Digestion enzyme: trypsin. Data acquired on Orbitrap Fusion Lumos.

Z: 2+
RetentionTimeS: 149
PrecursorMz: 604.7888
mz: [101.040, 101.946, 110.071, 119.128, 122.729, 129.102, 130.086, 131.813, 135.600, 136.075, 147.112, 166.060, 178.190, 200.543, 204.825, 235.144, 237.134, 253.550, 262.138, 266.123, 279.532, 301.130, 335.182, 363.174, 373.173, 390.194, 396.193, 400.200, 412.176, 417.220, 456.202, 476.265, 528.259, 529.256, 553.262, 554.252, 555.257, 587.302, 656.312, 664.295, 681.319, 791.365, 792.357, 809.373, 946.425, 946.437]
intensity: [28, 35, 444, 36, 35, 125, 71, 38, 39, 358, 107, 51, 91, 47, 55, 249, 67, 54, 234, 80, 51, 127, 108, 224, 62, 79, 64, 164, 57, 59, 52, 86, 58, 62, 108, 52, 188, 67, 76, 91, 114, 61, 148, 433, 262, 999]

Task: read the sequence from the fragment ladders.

The neutral mass of the precursor (m/z 604.7888, 2+) is 1207.563 Da.

The y ladder begins at 19.018 (water plus a proton) and is read from the C-terminus:
y1 147.112: +128.094 = K
y2 262.138: +115.026 = D
y3 390.194: +128.056 = Q
y4 553.262: +163.068 = Y
y5 681.319: +128.057 = Q
y6 809.373: +128.054 = Q
y7 946.437: +137.064 = H
How far from the last y ion to MH+? 262.13 = tentatively V + Y, order unknown

The b series is read from the N-terminus and starts from a proton (1.007):
b(n) 400.200: +399.193 = a stretch that the mass alone does not identify
b(n) 528.259: +128.059 = Q
b(n) 656.312: +128.053 = Q

Sequence with mass gaps: [gap 262.13]HQQYQDK.

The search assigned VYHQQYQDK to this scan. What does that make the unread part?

Gap 262.13 -> VY (262.132)
The whole peptide comes to 1207.562 Da, against 1207.563 measured.

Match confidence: 0.99
What each peak is:
946.437  y7
110.071  imm H
809.373  y6
136.075  imm Y
235.144  a2
262.138  y2
555.257  y8^2
400.200  b3
792.357  y6-NH3
301.130  int YH
129.102  y1-H2O
681.319  y5
553.262  y4
147.112  y1
664.295  y5-NH3
266.123  int HQ
390.194  y3
656.312  b5
130.086  y1-NH3
396.193  y6-H2O^2
373.173  y3-NH3
791.365  y6-H2O
528.259  b4